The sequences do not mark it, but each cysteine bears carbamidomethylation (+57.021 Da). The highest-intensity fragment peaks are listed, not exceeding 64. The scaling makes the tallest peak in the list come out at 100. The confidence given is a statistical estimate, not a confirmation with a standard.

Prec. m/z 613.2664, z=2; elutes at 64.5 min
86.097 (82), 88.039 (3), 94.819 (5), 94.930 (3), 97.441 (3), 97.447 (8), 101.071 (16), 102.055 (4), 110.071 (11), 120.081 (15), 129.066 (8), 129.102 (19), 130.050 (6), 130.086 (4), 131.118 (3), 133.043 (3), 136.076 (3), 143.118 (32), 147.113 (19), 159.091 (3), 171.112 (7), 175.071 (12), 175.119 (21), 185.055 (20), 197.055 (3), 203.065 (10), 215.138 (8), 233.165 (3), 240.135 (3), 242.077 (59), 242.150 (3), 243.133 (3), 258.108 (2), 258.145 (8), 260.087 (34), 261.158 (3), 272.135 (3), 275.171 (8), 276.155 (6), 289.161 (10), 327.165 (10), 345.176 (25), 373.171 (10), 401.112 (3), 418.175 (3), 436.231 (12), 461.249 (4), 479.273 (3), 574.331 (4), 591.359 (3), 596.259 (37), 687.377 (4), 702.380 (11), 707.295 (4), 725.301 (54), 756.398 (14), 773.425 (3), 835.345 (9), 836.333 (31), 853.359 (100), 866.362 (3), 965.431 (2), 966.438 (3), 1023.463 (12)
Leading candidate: DSGIQECFNR
Posterior probability: 0.99
Elemental formula: C49H76N16O19S
Calculated mass: 1224.5193 Da
Error: -0.9 ppm
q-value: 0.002
Precursor neutral mass: 1224.518 Da
Termini: one end was not made by the enzyme
Explained peaks: y(1) 175.119, y(2) 289.161, y(3) 436.231, y(4) 596.259, y(5) 725.301, y(6) 853.359, y(7) 966.438, y(8) 1023.463, b(2) 203.065, b(3) 260.087, b(4) 373.171, y(2)-NH3 272.135, y(5)-H2O 707.295, y(6)-H2O 835.345, y(6)-NH3 836.333, y(6)-H2O++ 418.175, b(2)-H2O 185.055, b(3)-H2O 242.077, a(1) 88.039, a(2) 175.071, a(4) 345.176, int GI-CO 143.118, int GI 171.112, int SGI-H2O 240.135, int IQ 242.150, int QE 258.108, int SGI 258.145, Imm-L/I 86.097, Imm-Q 101.071, Imm-E 102.055, Imm-F 120.081, Imm-C(cam) 133.043

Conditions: Biological source: Mus musculus. The peptides result from digestion with trypsin. The spectra come from Q Exactive Plus, and fragmentation was by HCD.